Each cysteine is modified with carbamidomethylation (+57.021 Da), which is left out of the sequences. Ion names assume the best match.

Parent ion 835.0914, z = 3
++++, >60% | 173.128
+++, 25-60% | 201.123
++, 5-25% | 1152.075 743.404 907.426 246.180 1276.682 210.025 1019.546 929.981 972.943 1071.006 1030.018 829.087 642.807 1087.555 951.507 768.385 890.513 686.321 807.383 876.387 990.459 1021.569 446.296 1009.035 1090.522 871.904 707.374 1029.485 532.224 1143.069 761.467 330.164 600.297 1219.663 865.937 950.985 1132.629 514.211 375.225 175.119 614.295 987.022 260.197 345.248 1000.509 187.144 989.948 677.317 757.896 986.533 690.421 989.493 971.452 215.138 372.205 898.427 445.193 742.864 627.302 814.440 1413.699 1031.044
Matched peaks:
| m/z | ion |
|---|---|
| 173.128 | y3²⁺ |
| 201.123 | b2 |
| 215.138 | y4-NH3²⁺ |
| 246.180 | y2 |
| 330.164 | b3 |
| 345.248 | y3 |
| 445.193 | b4 |
| 446.296 | y4 |
| 514.211 | b5-H2O |
| 532.224 | b5 |
| 614.295 | b11²⁺ |
| 627.302 | b6-H2O |
| 642.807 | b12²⁺ |
| 677.317 | b13-H2O²⁺ |
| 686.321 | b13²⁺ |
| 690.421 | y6 |
| 707.374 | y13²⁺ |
| 742.864 | b14²⁺ |
| 757.896 | y14²⁺ |
| 761.467 | y7 |
| 768.385 | y21³⁺ |
| 807.383 | b15²⁺ |
| 829.087 | prec-H2O³⁺ |
| 865.937 | y16²⁺ |
| 871.904 | b16²⁺ |
| 898.427 | b17-H2O²⁺ |
| 907.426 | b17²⁺ |
| 929.981 | y17²⁺ |
| 972.943 | b18²⁺ |
| 986.533 | y18²⁺ |
| 1019.546 | y9 |
| 1029.485 | b19²⁺ |
| 1071.006 | b20-H2O²⁺ |
| 1087.555 | y20²⁺ |
| 1090.522 | b10 |
| 1132.629 | y10 |
| 1143.069 | y21-H2O²⁺ |
| 1152.075 | y21²⁺ |
| 1219.663 | y11 |
| 1276.682 | y12 |
Plausible peptides:
1) SIEDSIKSETHGSLEEAMLTVVK (firm)
Formula: C106H179N27O40S
Neutral mass: 2502.252 Da

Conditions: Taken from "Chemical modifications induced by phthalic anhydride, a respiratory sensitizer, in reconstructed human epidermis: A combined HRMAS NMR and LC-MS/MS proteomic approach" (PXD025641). Sample from Homo sapiens. Sample details: material: reconstructed human epidermis. Protease used: trypsin. The measurements were made on Q Exactive HF.